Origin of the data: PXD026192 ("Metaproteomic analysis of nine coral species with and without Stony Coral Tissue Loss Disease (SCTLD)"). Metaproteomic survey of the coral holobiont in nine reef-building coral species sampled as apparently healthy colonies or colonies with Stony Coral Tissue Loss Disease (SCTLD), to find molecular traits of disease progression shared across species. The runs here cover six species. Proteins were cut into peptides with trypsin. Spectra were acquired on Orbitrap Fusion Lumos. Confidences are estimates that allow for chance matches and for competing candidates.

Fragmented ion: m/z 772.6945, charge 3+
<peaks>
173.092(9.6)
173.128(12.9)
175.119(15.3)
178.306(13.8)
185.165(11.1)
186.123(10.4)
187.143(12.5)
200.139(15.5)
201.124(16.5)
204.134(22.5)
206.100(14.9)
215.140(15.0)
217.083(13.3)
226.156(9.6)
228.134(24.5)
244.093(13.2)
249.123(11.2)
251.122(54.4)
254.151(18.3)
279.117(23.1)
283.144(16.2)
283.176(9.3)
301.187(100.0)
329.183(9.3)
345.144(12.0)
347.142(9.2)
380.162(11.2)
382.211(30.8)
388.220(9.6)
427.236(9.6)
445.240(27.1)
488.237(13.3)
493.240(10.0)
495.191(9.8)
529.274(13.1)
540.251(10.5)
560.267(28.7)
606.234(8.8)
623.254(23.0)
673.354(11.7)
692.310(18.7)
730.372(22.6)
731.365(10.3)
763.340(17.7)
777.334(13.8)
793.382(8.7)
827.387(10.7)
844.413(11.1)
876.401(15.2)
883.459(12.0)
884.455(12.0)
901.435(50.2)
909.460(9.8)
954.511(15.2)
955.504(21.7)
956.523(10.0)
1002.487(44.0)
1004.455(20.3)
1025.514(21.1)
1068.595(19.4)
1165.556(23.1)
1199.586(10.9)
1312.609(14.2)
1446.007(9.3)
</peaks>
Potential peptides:
- MFTDQPGVQFYTGNGLDGSPGK	0.99
Modified residues: none | Elemental formula: C102H150N26O34S | Monoisotopic mass: 2315.0528 Da | Precursor error: +3.8 ppm | Explained intensity: 66% | Cleavages seen: 18 of 21 | Neutral mass: 2315.062 Da | Termini: one end was not made by the enzyme
Assignments: 186.123 y2-H2O, 200.139 int(VQ-CO), 204.134 y2, 217.083 int(TD), 228.134 int(VQ), 244.093 int(DQ), 249.123 int(FT), 251.122 a2, 254.151 int(PGV), 279.117 b2, 283.176 y3-H2O, 301.187 y3, 345.144 int(TDQ), 380.162 b3, 382.211 int(QPGV), 388.220 y4, 427.236 y5-H2O, 445.240 y5, 493.240 y11-NH3++, 495.191 b4, 529.274 int(PGVQF), 560.267 y6, 606.234 b5-NH3, 623.254 b5, 673.354 y7, 730.372 y8, 777.334 b7, 827.387 y9-NH3, 844.413 y9, 876.401 b8, 901.435 y10, 1002.487 y11, 1004.455 b9, 1165.556 y12, 1312.609 y13